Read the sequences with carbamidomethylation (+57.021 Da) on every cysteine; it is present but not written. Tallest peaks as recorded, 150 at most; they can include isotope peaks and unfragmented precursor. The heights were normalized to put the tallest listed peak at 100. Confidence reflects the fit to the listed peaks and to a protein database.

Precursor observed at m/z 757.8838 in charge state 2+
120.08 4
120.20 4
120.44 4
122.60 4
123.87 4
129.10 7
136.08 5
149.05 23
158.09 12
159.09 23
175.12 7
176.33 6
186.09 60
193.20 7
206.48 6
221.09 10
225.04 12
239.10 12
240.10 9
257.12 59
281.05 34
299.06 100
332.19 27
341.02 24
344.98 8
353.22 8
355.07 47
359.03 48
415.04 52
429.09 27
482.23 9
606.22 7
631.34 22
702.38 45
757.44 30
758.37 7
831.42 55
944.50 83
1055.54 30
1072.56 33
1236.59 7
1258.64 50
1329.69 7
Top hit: NAAWQLEAGLEGQK (prob. 0.99)
Modified residues: none
Elemental formula: C66H103N19O22
Calculated mass: 1513.7525 Da
Intensity explained: 49%
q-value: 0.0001
Protein's organism: Trichoplusia ni
Assignments: y1-H2O (129.10); a2 (158.09); immonium W (159.09); b2 (186.09); b3 (257.12); y3 (332.19); y6 (631.34); y7 (702.38); y8 (831.42); y9 (944.50); y10-NH3 (1055.54); y10 (1072.56); y11 (1258.64); y12 (1329.69)

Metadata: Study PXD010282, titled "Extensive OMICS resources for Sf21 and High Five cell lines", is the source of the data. Species listed for the study: Spodoptera frugiperda and Trichoplusia ni. Sample details: strain: High Five; material: cells; extract: tryptic peptides, high pH reversed-phase prefractionated; method: MaxQuant Andromeda peak list, HCD FTMS. Digestion enzyme: trypsin. Peaks come from MaxQuant's processed lists, in which most multiply charged fragments are given as 1+.